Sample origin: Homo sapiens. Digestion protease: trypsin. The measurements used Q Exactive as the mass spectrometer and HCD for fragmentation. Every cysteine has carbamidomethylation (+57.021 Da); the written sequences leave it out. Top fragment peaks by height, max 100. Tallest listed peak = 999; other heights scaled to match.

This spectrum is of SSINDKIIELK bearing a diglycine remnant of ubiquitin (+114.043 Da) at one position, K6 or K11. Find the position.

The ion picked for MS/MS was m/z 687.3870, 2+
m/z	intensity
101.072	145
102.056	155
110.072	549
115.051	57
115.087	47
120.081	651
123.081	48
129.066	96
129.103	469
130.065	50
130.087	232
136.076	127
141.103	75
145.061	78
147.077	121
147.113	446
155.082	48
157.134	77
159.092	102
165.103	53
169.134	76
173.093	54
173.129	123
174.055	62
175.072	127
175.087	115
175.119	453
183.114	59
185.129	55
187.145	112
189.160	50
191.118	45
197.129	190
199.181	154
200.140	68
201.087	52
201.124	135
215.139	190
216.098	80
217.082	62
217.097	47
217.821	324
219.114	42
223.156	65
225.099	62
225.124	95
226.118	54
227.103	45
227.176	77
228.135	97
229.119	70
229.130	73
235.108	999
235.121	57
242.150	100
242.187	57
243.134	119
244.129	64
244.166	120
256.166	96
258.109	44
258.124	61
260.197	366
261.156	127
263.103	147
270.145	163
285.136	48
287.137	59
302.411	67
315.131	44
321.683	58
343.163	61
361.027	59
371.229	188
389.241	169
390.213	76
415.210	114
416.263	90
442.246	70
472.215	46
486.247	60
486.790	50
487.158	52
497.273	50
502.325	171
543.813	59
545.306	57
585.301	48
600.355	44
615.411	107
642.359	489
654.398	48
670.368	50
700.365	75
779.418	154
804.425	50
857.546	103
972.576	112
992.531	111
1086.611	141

The peptide is SSINDK[GG]IIELK, with the modification on K6. Ion evidence (y1 at 147.113, y2 at 260.197 and y4 at 502.325) fits K6, not K11.

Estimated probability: 99%
Ions assigned: y1 = 147.113; y2 = 260.197; y3 = 389.241; y4 = 502.325; y5 = 615.411; y6 = 857.546; y7 = 972.576; y7++ = 486.790; y8 = 1086.611; y8++ = 543.813; y9++ = 600.355; b2 = 175.072; y1-H2O = 129.103; y1-NH3 = 130.087; y2-H2O = 242.187; y3-H2O = 371.229; b3-H2O = 270.145; a2 = 147.077; int IND = 343.163; int NDK[GG] = 472.215; int INDK[GG] = 585.301; imm. E = 102.056